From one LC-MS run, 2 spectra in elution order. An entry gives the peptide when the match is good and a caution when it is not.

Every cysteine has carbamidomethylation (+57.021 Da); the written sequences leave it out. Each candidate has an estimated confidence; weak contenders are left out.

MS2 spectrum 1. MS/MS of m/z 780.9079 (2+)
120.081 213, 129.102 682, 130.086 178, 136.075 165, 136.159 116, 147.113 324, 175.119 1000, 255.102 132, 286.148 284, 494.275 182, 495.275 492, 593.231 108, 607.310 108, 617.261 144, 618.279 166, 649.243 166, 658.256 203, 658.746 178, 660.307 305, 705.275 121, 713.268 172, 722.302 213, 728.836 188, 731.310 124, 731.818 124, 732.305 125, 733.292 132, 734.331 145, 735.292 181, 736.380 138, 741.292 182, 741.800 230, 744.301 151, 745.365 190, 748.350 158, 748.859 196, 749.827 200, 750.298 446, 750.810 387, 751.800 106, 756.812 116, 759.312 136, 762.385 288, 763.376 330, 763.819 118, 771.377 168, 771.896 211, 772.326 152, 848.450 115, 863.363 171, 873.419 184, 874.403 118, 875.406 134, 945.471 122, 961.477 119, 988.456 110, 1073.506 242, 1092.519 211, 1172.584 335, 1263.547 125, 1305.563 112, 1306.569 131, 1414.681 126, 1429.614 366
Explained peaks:
y(1) +K 147.113
b(6) 734.331
b(7) +E 863.363
b(9) +PL 1073.506
b(10) +V 1172.584
b(12) +IE 1414.681
y(1)-H2O 129.102
y(1)-NH3 130.086
prec-H2O++ 771.896
imm(Y) 136.075
Interpretation: RYGPMEEPLVIEK (65%) / another sequence or form (35%)

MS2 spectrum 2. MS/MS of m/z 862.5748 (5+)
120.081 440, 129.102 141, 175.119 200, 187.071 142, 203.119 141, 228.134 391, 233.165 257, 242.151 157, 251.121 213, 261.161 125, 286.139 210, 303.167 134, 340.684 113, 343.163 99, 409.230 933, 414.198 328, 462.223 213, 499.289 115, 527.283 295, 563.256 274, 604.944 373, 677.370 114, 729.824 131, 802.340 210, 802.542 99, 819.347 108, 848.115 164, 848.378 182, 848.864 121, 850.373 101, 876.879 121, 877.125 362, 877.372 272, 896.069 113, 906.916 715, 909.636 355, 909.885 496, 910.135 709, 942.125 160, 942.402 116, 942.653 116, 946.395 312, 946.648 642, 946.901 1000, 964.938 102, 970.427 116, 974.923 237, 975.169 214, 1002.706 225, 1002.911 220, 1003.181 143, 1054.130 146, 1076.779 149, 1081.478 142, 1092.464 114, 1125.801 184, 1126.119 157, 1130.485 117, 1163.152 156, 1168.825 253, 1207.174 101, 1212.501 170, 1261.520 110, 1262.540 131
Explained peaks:
y(1) +R 175.119
y(3) +PH 409.230
y(5)++ +RD 340.684
y(7)++ +QD 462.223
y(9)++ +SD 563.256
y(12)++ +FAD 729.824
y(15)++ +PEK 906.916
y(15)+++ 604.944
y(18)++ +YAD 1081.478
y(25)+++ 970.427
y(29)+++ 1130.485
y(30)+++ +D 1168.825
y(31)+++ +M 1212.501
y(32)+++ +F 1261.520
b(2) +AD 187.071
b(3) +V 286.139
b(4) +Q 414.198
b(5) +L 527.283
b(33)+++ 1262.540
a(5) 499.289
internal-DVQ 343.163
imm(F) 120.081
Interpretation: ADVQLFMDDDSYSHHSGLEYADPEKFADSDQDRDPHR (90%)
Bond coverage: 17 of 36 | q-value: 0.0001 | Species: Homo sapiens

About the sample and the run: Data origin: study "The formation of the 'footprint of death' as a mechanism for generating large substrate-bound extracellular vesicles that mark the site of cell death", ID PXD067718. Sample: Homo sapiens. Conditions of this sample: strain: A431; treatment: BH3-mimetic cocktail (ABT-737 plus S63845); dose: 2.5 µM ABT-737, 0.5 µM S63845. Proteolytic enzyme: trypsin. Recorded with HCD fragmentation (instrument: Orbitrap Eclipse).